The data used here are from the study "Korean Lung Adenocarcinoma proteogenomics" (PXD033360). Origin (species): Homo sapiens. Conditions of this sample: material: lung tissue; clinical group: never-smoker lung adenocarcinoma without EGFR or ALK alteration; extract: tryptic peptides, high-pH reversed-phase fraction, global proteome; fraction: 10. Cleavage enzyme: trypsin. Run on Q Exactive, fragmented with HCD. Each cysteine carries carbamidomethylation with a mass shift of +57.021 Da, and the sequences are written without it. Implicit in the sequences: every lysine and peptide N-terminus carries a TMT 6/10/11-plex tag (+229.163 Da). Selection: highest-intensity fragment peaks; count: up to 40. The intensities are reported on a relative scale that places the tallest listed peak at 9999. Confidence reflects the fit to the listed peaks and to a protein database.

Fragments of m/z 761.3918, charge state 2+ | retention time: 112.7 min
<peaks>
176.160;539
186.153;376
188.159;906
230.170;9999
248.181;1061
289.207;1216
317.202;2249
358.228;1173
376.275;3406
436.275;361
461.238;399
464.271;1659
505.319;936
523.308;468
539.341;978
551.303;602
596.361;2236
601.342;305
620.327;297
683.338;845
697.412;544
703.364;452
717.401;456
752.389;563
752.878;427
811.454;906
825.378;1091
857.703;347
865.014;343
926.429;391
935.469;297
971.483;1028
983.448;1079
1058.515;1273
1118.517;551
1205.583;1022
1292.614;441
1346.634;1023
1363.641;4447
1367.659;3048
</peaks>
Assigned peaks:
230.170: tag ion
376.275: y1
317.202: b1
596.361: y3
464.271: b2
1058.515: y7
289.207: a1
825.378: b5
983.448: b7
971.483: y6
1205.583: y8
539.341: y2
811.454: y5
551.303: b3
752.389: precursor-H2O²⁺
697.412: y4
523.308: a3
752.878: precursor-NH3²⁺
926.429: b6
436.275: a2
Rank 1: SFSCNTGYK (confidence 0.99)
Modifications: only the fixed ones
Explained intensity: 63%
Bonds covered: 8 of 8
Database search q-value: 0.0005
Source protein: Complement decay-accelerating factor (CD55, P08174)
Position in protein: 187-195
Protein's organism: Homo sapiens
Neutral mass: 1520.769 Da
Specificity: one end was not made by the enzyme
Order taken from the database: none